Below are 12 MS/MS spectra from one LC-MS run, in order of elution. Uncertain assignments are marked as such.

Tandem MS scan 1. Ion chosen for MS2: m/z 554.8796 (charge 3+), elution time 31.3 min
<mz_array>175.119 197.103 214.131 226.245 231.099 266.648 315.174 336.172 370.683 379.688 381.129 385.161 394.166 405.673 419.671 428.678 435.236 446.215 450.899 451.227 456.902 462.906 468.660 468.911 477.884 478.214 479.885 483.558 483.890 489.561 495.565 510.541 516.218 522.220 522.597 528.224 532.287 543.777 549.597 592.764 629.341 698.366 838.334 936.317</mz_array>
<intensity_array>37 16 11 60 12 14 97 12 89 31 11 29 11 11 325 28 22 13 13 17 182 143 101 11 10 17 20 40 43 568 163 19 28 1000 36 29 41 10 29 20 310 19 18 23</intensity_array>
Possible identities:
* GRS[+79.9663]YS[+79.9663]RS[+79.9663]PPPYR (prob. 95%)
Formula: C62H98N21O27P3 | Mass error: +1.0 ppm | Share of listed intensity explained: 47% | Bonds covered: 6 of 11
Peaks accounted for:
y1 175.119
b2-17 197.103
b2 214.131
y4(2+) 266.648
y5(2+) 315.174
b3 381.129
b6-98(2+) 385.161
y3 435.236
b4-98 446.215
b7-98(2+) 468.660
p-98(3+) 522.220
y4 532.287
y9-98(2+) 592.764
y5 629.341
y6-98 698.366
b7-98 936.317

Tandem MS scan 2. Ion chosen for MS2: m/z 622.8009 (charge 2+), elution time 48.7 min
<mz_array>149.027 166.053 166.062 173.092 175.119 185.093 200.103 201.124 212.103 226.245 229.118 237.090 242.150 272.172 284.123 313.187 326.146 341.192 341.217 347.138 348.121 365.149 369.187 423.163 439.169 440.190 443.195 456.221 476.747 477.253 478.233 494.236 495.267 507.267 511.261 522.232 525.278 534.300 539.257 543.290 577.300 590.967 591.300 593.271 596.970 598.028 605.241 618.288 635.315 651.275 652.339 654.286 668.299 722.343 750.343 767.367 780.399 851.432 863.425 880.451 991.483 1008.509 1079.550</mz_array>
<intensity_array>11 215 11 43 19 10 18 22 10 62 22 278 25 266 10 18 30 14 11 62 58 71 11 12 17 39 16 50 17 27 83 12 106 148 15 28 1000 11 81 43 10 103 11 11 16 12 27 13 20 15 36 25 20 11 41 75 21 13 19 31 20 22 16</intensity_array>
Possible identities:
* IDPNNNVIQAM[+15.9949] (prob. 99%)
Formula: C51H85N15O19S | Mass error: +0.4 ppm | Share of listed intensity explained: 37% | Bonds covered: 6 of 10 | Protein match: DEAD-box ATP-dependent RNA helicase 12 (RH12, Q9M2E0) | Position in protein: 186-196
Peaks accounted for:
y1 166.053
y2-64 173.092
a2 201.124
b2 229.118
y2 237.090
internal IQA 313.187
internal PNN 326.146
internal VIQ 341.217
y3-18 347.138
y3-17 348.121
y3 365.149
internal PNNN 440.190
y4 478.233
internal PNNNV 539.257
y5 577.300
b6-17 651.275
internal PNNNVI 652.339
b6 668.299
b7-17 750.343
b7 767.367
b8-17 863.425
b8 880.451
b9-17 991.483
b9 1008.509
b10 1079.550

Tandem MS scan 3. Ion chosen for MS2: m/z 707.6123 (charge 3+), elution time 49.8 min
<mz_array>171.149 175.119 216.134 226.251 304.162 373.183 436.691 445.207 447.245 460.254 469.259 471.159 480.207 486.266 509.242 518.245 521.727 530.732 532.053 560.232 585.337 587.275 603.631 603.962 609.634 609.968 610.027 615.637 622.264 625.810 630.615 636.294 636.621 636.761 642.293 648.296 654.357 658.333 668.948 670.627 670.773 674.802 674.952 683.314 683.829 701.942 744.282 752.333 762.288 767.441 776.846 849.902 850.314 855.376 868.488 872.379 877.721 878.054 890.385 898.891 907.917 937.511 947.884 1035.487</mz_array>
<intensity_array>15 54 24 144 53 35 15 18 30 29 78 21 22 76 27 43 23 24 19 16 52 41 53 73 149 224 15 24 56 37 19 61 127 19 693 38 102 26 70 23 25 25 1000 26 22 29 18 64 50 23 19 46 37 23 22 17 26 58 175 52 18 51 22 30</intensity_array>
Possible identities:
* KSNDDDSKS[+79.9663]TIS[+79.9663]VLS[+79.9663]ER (prob. 85%)
* KSNDDDS[+79.9663]KSTIS[+79.9663]VLS[+79.9663]ER (prob. 10%)
* KSNDDDSKST[+79.9663]IS[+79.9663]VLS[+79.9663]ER (prob. 5%)
Formula: C75H132N23O42P3 | Mass error: +1.8 ppm | Share of listed intensity explained: 43% | Bonds covered: 10 of 16
Peaks accounted for under the best match:
y1 175.119
b2 216.134
y2 304.162
y3-98 373.183
b8-18(2+) 436.691
b4 445.207
y3 471.159
b9-98(2+) 480.207
y4-98 486.266
b10-98(2+) 530.732
b5 560.232
y5-98 585.337
b11-98(2+) 587.275
b12-98(2+) 670.773
y11-98(2+) 674.802
p-98(3+) 674.952
y5 683.314
p-17(3+) 701.942
b7-18 744.282
y6-98 752.333
b7 762.288
b14-98(2+) 776.846
y6 850.314
b8-18 872.379
b8 890.385
y16-98(2+) 947.884

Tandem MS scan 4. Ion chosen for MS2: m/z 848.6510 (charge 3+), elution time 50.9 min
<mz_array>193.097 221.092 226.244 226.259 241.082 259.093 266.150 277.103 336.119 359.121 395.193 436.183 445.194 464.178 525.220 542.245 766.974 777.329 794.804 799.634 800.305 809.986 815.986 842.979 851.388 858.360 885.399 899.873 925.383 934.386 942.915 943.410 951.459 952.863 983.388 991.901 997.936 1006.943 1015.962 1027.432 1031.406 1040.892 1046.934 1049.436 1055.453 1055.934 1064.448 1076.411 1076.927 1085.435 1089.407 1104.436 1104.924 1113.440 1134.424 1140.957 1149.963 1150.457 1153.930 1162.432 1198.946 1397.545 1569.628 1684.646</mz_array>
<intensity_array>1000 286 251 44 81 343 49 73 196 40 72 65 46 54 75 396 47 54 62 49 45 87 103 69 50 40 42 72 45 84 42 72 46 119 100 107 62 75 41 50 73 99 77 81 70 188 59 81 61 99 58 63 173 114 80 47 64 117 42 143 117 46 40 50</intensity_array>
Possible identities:
* GYDGADS[+79.9663]PIRESS[+79.9663]PSRS[+79.9663]PPAEE (prob. 55%)
* GYDGADS[+79.9663]PIRESS[+79.9663]PS[+79.9663]RSPPAEE (prob. 25%)
* GYDGADS[+79.9663]PIRES[+79.9663]SPSRS[+79.9663]PPAEE (prob. 10%)
* GYDGADS[+79.9663]PIRES[+79.9663]SPS[+79.9663]RSPPAEE (prob. 5%)
Protein match: (thale cress) hypothetical protein (At5g52040, A0A654GAD2) | Position in protein: 336-357
Peaks accounted for under the best match:
a2 193.097
b2 221.092
y2-18 259.093
internal PPA 266.150
y2 277.103
b3 336.119
internal DGAD 359.121
internal PPAE 395.193
a5 436.183
y4 445.194
b5 464.178
y9(2+) 525.220
y5 542.245
y13(2+) 794.804
p-98(3+) 815.986
p-17(3+) 842.979
b9-98 858.360
y15(2+) 899.873
y16-98(2+) 934.386
y9-98 951.459
b17-98(2+) 952.863
y17-98(2+) 991.901
y17(2+) 1040.892
y9 1049.436
y19-98(2+) 1055.934
y18(2+) 1076.411
b20-98(2+) 1085.435
y19(2+) 1104.924
y20-98(2+) 1113.440
b20(2+) 1134.424
b21-98(2+) 1149.963
b21-98(2+) 13C 1150.457
y20-17(2+) 1153.930
y20(2+) 1162.432
b21(2+) 1198.946
b13-98 1397.545
y14-17 1684.646

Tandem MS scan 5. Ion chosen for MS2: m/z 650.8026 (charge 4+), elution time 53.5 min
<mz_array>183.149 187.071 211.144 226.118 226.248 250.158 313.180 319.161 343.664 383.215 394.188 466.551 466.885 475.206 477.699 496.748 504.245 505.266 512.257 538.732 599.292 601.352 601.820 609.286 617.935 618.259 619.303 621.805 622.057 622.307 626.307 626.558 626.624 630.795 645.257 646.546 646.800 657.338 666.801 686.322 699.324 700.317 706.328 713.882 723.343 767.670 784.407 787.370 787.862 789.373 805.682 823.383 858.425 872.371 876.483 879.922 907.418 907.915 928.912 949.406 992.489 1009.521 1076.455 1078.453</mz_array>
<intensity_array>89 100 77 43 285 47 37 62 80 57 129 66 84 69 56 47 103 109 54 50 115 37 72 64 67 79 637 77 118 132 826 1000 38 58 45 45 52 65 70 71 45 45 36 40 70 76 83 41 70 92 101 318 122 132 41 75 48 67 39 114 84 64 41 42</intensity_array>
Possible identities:
* S[+79.9663]AGNRPIAQDIHAISSDTSSEHAR (prob. 90%)
Formula: C102H167N36O42P | Mass error: +1.4 ppm | Share of listed intensity explained: 48% | Bonds covered: 10 of 23
Peaks accounted for:
y6(2+) 343.664
y3 383.215
y7(2+) 394.188
y13(3+) 466.551
y13(3+) 13C 466.885
b10-98(2+) 496.748
y14(3+) 504.245
y4 512.257
y10(2+) 538.732
y5 599.292
p-98(4+) 626.307
p-98(4+) 13C 626.558
y12(2+) 630.795
b6-18 645.257
p-17(4+) 646.546
p-17(4+) 13C 646.800
b13-98(2+) 657.338
y6 686.322
y13(2+) 699.324
b13(2+) 706.328
b14-98(2+) 713.882
y7 787.370
b17-98(2+) 858.425
b17(2+) 907.418
b17(2+) 13C 907.915
b10-98 992.489
y10 1076.455

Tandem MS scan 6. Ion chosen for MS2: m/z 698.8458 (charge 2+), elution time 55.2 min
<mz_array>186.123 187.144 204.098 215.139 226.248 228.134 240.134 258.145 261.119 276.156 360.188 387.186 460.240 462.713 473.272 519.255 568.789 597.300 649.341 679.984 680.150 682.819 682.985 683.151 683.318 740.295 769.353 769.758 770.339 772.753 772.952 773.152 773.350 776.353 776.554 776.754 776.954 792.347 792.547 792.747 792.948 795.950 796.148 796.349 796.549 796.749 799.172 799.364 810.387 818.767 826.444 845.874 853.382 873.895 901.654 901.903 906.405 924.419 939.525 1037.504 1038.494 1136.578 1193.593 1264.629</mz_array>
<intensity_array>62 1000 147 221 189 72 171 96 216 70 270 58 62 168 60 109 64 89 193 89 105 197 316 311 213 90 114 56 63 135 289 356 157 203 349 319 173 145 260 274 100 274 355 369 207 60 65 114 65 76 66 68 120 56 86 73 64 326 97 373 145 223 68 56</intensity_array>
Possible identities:
* KNTTS[+79.9663]QIAIVGAN (prob. 45%)
* KNT[+79.9663]TSQIAIVGAN (prob. 25%)
* KNTT[+79.9663]SQIAIVGAN (prob. 25%)
Peaks accounted for under the best match:
y2 204.098
internal VGA 228.134
y3 261.119
y4 360.188
b8(2+) 462.713
y5 473.272
b9(2+) 519.255
b10(2+) 568.789
b11(2+) 597.300
b6 740.295
b8-98 826.444
b7 853.382
b8-18 906.405
b8 924.419
b9-98 939.525
b9 1037.504
b10 1136.578
b11 1193.593
b12 1264.629

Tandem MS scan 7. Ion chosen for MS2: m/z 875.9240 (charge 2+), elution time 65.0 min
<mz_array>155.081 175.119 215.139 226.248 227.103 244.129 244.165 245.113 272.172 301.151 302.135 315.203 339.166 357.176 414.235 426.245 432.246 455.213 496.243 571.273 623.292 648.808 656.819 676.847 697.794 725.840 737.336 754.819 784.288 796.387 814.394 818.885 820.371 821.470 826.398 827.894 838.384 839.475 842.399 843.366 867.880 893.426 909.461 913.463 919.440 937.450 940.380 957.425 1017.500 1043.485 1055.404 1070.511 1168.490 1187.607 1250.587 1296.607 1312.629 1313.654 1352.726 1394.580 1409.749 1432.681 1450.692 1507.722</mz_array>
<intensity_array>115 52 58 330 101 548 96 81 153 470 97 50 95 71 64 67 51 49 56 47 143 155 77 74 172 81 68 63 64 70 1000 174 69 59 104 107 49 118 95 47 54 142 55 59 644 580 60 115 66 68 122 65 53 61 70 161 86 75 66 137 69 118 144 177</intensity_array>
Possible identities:
* T[+79.9663]RSVVNTVPTN[+0.9840]SIGPQ (prob. 90%)
Formula: C70H120N21O29P | Mass error: +2.1 ppm | Share of listed intensity explained: 57% | Bonds covered: 8 of 15
Peaks accounted for:
internal GP 155.081
y2-17 227.103
y2 244.129
y3 301.151
y4 414.235
b4-98 426.245
internal PTN[+0.9840]SIG 571.273
b5 623.292
b6 737.336
y8-18 796.387
y8 814.394
b7-18 820.371
b7 838.384
b8-98 839.475
a8 909.461
y9 913.463
b8-18 919.440
b8 937.450
b11 1250.587
b13-98 1352.726
b14-98 1409.749
b13-18 1432.681
b13 1450.692
b14 1507.722

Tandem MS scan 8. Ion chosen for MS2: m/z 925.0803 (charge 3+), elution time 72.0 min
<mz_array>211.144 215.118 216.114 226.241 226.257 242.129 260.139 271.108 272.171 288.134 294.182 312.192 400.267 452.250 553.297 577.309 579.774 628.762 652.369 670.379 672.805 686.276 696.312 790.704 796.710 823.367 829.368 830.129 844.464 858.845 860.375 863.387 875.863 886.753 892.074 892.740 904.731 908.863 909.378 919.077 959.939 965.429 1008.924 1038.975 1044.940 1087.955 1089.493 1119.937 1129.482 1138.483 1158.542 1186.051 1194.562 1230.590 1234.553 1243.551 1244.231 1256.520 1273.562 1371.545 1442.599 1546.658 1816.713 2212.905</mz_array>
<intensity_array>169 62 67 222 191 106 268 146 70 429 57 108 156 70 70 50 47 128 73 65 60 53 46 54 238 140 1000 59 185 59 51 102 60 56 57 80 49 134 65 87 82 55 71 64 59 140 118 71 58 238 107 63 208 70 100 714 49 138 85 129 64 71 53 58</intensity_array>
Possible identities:
* WTPLTSATVTASDAN[+0.9840]GSGETEES[+79.9663]PKR (prob. 90%)
Formula: C112H178N31O49P | Mass error: +2.3 ppm | Share of listed intensity explained: 64% | Bonds covered: 9 of 25 | Protein match: At5g55210 (MCO15.16, Q9FLP2) | Position in protein: 71-96
Peaks accounted for:
internal PL 211.144
a2 260.139
b2 288.134
internal TPL-18 294.182
internal TPL 312.192
y3 400.267
y11-98(2+) 579.774
y11(2+) 628.762
y13-98(2+) 672.805
y12(2+) 686.276
y5 696.312
y24(3+) 829.368
y17(2+) 908.863
y7-17 909.378
p-18(3+) 919.077
y19-98(2+) 959.939
y19(2+) 1008.924
y21-98(2+) 1038.975
y21(2+) 1087.955
y22-98(2+) 1089.493
y22-18(2+) 1129.482
y22(2+) 1138.483
y11-98 1158.542
y24-98(2+) 1194.562
y24-18(2+) 1234.553
y24(2+) 1243.551
y11 1256.520
y12-98 1273.562
y12 1371.545
y15-98 1546.658
y17 1816.713

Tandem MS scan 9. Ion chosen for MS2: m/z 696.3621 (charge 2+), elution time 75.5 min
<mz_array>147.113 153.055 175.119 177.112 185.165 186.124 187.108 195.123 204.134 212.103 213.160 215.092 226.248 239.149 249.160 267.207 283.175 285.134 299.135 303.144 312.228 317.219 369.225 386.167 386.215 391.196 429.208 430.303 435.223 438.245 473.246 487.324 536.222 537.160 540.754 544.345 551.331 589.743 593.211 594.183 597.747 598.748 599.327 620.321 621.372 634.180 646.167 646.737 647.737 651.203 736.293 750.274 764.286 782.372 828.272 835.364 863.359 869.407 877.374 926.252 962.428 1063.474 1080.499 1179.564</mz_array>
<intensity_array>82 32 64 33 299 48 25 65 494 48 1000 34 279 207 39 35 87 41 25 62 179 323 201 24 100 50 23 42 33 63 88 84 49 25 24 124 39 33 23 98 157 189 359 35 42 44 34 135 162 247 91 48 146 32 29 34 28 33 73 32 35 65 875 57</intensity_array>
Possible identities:
* LVVPNSSC[+47.9847]GGIIGK (prob. 90%)
Formula: C58H102N16O21S | Mass error: -2.1 ppm | Share of listed intensity explained: 53% | Bonds covered: 10 of 13
Peaks accounted for:
y1 147.113
a2 185.165
y2-18 186.124
y2-17 187.108
y2 204.134
internal PN 212.103
b2 213.160
internal PNS 299.135
b3 312.228
y3 317.219
internal PNSS 386.167
y4 430.303
y5 487.324
internal PNSSC[+47.9847] 537.160
y11(2+) 540.754
y6 544.345
internal PNSSC[+47.9847]G 594.183
y8 782.372
y9 869.407
b10 962.428
y11-17 1063.474
y11 1080.499
y12 1179.564

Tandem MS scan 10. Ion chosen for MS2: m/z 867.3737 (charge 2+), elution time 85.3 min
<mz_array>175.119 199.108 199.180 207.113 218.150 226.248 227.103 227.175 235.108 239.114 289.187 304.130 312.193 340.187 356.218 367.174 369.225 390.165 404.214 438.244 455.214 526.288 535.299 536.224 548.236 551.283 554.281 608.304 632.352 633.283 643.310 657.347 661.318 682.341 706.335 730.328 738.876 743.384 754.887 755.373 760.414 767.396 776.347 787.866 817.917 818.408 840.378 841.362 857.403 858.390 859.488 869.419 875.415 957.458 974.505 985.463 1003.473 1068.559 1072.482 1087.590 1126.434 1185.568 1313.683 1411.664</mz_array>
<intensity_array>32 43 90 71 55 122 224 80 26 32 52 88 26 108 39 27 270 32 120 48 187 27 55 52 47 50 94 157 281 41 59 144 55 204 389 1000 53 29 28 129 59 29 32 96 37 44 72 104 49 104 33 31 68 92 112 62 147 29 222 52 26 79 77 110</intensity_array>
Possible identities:
* LLEQDDC[+47.9847]NFGFDAAK (prob. 35%)
* something unlisted (prob. 65%)
Peaks accounted for:
a2 199.180
y2 218.150
b2 227.175
y3 289.187
b3 356.218
y4 404.214
y5 551.283
y6 608.304
y7 755.373
y8 869.419
b9 1126.434

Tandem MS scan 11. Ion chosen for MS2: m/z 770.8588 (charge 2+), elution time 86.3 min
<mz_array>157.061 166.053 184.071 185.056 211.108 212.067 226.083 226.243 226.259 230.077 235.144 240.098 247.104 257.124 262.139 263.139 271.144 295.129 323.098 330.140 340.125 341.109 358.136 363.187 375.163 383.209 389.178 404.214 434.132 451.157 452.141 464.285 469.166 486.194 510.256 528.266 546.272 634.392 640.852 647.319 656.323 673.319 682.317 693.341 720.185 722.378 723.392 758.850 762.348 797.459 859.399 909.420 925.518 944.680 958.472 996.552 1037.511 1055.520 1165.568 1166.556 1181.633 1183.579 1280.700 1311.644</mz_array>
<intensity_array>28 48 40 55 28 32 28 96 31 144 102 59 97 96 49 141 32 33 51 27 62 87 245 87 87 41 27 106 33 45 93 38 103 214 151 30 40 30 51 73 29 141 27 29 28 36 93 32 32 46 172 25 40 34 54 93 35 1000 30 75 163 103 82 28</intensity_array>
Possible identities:
* N[+0.9840]NQQPVWYFTDK (prob. 55%)
* NN[+0.9840]QQPVWYFTDK (prob. 45%)
Peaks accounted for under the best match:
b2-18 212.067
b2 230.077
internal QQ 257.124
y2 262.139
a3 330.140
b3-18 340.125
b3-17 341.109
b3 358.136
y3 363.187
internal PVW 383.209
b4-17 469.166
b4 486.194
y4 510.256
y8(2+) 528.266
internal PVWY 546.272
y10-18(2+) 647.319
y10(2+) 656.323
y5 673.319
b6 682.317
internal PVWYF 693.341
p-17(2+) 762.348
y6 859.399
y7 958.472
y8-18 1037.511
y8 1055.520
y9-18 1165.568
y9-17 1166.556
y9 1183.579
y10 1311.644

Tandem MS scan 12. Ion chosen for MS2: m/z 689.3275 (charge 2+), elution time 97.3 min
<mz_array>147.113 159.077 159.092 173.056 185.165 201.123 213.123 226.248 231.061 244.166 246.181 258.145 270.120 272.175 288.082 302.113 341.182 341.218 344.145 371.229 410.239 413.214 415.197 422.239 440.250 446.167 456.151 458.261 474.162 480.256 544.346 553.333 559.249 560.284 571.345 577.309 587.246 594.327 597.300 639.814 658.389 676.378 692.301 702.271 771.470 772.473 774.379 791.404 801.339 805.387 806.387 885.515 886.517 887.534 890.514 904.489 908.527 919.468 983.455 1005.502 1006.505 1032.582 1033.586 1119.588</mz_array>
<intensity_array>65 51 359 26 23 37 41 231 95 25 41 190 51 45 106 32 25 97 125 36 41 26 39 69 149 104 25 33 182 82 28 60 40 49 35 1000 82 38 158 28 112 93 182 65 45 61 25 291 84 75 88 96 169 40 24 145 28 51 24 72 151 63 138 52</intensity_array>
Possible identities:
* DGDWIDVPPLNH (prob. 99%)
Formula: C62H88N16O20 | Mass error: +3.2 ppm | Share of listed intensity explained: 48% | Bonds covered: 8 of 11
Peaks accounted for:
immonium W 159.092
b2 173.056
y2 270.120
b3 288.082
internal DW 302.113
internal DWI 415.197
internal PPLN 422.239
a4 446.167
b4-18 456.151
b4 474.162
y4 480.256
a5 559.249
y5-17 560.284
y5 577.309
b5 587.246
y6 676.378
b6 702.271
y7-17 774.379
y7 791.404
b7 801.339
y8 904.489

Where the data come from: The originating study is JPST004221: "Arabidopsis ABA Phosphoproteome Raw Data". organism=Arabidopsis thaliana. Digestion of the proteins employed trypsin. Mass spectrometer Q Exactive, fragmentation HCD.